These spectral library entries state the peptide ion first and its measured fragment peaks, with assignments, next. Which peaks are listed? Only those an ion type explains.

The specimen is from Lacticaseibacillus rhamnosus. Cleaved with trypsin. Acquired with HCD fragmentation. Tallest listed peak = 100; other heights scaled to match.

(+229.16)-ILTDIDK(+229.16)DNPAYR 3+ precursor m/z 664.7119
175.12(65%) y1
230.17(100%) whole tag
315.26(22%) a1
343.25(31%) b1
546.81(48%) y7 2+
620.32(46%) y5
660.86(38%) y9 2+
672.42(58%) b4
686.91(48%) b8 2+
743.93(26%) b9 2+
872.53(20%) a6
900.52(21%) b6
How sure: confident

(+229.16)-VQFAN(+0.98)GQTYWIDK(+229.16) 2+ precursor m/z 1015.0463
230.17(92%) whole tag
301.24(27%) a1
329.24(45%) b1
376.28(100%) y1
457.30(49%) b2
491.29(34%) y2
576.37(11%) a3
675.40(32%) b4
790.43(87%) b5
953.53(11%) y5
1006.53(19%) p-NH3 2+
1054.58(11%) y6
1076.55(10%) b8
1239.65(55%) y8
1354.67(19%) y9
1425.71(14%) b10
1426.71(17%) b10 13C
1572.78(12%) y11
1653.79(11%) b12
1654.81(20%) b12 13C
How sure: confident

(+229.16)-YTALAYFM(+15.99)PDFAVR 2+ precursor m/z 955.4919
175.12(10%) y1
230.17(19%) whole tag
365.24(5%) a1
393.23(6%) b1
492.29(24%) y4
494.28(9%) b2
565.32(9%) b3
678.40(11%) b4
749.44(13%) b5
912.50(13%) b6
923.49(74%) p-CH4SO 2+
923.99(100%) p-CH4SO 2+ 13C
1031.57(5%) a7
1059.57(9%) b7
1097.54(9%) y9-CH4SO
1453.75(5%) y13-CH4SO
How sure: confident